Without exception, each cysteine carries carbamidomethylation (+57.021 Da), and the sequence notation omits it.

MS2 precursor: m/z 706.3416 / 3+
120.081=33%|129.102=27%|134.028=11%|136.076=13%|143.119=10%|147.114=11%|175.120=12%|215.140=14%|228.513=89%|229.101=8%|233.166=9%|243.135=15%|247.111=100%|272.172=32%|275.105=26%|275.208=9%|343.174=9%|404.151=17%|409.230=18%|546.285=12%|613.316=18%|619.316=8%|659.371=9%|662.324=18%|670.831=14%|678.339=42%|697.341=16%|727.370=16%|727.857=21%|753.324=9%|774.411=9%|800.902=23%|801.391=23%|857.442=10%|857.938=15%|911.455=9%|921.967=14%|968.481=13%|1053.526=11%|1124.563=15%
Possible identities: unassigned

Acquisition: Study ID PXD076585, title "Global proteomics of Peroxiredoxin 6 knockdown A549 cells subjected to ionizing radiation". The material is from Homo sapiens. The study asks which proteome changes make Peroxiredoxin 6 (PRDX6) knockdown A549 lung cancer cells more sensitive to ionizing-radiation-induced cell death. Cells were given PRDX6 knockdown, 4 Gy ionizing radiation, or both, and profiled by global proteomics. Conditions of this sample: strain: A549; material: cells. Protein digestion was performed with trypsin. The spectra come from Orbitrap Exploris 480, and fragmentation was by HCD.